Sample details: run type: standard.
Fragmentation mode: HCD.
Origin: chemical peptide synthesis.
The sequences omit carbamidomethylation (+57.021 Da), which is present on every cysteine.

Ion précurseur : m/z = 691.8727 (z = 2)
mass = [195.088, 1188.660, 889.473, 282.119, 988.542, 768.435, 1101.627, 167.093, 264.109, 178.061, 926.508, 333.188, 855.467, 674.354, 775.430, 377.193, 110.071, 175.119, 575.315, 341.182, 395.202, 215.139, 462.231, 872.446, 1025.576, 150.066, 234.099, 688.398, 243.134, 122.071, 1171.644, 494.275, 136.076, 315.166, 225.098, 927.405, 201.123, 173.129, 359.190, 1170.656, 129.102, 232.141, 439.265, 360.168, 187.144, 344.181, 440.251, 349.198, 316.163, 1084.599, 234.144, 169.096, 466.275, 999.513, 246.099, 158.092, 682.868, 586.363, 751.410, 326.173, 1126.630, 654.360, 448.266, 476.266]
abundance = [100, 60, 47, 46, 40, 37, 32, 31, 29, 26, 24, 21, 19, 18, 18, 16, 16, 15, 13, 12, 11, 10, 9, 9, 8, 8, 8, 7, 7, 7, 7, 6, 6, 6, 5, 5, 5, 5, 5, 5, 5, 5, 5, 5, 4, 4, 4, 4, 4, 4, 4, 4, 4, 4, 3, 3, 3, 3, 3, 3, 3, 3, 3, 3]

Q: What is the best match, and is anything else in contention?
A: GHSLVNSLIETGR (high)

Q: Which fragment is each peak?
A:
mz,ion
195.088,b2
1188.660,y11
889.473,y8
282.119,b3
988.542,y9
1101.627,y10
167.093,a2
264.109,b3-H2O
333.188,y3
775.430,y7
377.193,b4-H2O
110.071,imm. H
175.119,y1
575.315,y5
395.202,b4
215.139,int IE-CO
462.231,y4
872.446,y8-NH3
688.398,y6
243.134,int IE
494.275,b5
315.166,int NSL
225.098,int HS
201.123,int SL
173.129,int SL-CO
1170.656,y11-H2O
232.141,y2
344.181,int IET
316.163,y3-NH3
1084.599,y10-NH3
466.275,a5
158.092,y1-NH3
682.868,prec-H2O(2+)
326.173,int IET-H2O
654.360,y12-H2O(2+)
476.266,b5-H2O

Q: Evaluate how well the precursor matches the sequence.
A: We calculate m/z 691.8730, so the error is -0.4 ppm.